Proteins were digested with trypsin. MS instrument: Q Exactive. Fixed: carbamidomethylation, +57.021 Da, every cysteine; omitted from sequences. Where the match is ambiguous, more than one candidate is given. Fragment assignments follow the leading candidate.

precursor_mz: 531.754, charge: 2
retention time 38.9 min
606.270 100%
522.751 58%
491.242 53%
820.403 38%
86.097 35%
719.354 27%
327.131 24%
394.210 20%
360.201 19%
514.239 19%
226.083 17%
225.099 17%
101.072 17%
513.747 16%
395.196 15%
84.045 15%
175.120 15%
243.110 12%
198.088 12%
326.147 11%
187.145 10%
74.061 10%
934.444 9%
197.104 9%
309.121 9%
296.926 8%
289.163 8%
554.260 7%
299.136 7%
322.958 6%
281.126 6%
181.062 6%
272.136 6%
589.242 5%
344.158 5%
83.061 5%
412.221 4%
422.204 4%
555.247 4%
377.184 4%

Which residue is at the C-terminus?
Arginine, symbol R.

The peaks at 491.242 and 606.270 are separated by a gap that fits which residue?
Peak-to-peak difference 115.028; matches aspartate (D), residue mass 115.027.

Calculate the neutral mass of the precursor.
With 1.00728 as the proton mass, (m/z − 1.00728) × 2 = 1061.493 Da.

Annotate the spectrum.
175.12 (y1), 289.16 (y2), 360.20 (y3), 491.24 (y4), 606.27 (y5), 719.35 (y6), 820.40 (y7), 934.44 (y8), 243.11 (b2), 344.16 (b3), 272.14 (y2-NH3), 589.24 (y5-NH3), 225.10 (b2-H2O), 226.08 (b2-NH3), 326.15 (b3-H2O), 327.13 (b3-NH3), 554.26 (b5-H2O), 555.25 (b5-NH3), 101.07 (a1), 522.75 (parent-H2O(2+)), 74.06 (immonium T), 84.05 (immonium Q-NH3), 86.10 (immonium L/I)

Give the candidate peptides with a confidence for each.
QNTIDMANR (confidence 0.99)

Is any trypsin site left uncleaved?
None present.